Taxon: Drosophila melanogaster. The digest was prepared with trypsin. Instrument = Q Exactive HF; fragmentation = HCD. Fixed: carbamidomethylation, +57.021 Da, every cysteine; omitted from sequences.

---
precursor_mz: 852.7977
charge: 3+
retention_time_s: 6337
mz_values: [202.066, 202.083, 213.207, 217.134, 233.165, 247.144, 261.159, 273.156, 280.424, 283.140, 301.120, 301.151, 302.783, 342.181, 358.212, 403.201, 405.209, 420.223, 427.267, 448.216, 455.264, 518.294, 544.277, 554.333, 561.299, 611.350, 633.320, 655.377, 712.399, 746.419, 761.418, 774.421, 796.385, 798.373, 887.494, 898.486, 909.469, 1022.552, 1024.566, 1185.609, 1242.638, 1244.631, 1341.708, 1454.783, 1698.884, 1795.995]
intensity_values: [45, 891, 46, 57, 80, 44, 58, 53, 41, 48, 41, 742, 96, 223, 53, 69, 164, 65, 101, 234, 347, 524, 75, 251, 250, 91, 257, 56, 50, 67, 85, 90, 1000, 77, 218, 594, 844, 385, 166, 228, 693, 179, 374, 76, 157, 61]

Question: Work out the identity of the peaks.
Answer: 202.08 b2, 233.17 internal-FI-CO, 247.14 internal-VF, 261.16 internal-FI, 273.16 a3, 283.14 b3-H2O, 301.15 b3, 342.18 internal-PPF, 358.21 internal-PFI, 405.21 y3, 420.22 a4, 448.22 b4, 455.26 internal-PPFI, 518.29 y4, 544.28 b5-NH3, 554.33 internal-PPFIV, 561.30 b5, 633.32 y5, 761.42 b7, 796.39 y6, 898.49 y15++, 909.47 y7, 1022.55 y8, 1185.61 y9, 1242.64 y10, 1341.71 y11, 1454.78 y12

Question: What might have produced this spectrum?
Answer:
* SNVFIVTPPFIVGYLIYDLTER: almost certain, 99%

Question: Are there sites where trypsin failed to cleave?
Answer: None were missed.

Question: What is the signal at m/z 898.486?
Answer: m/z 898.486 corresponds to y15++, i.e. the last 15 residues (PPFIVGYLIYDLTER), charge 2+.

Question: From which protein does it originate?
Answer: Cytochrome b-c1 complex subunit 8 (UQCR-Q, Q9VVH5), residues 51 to 72.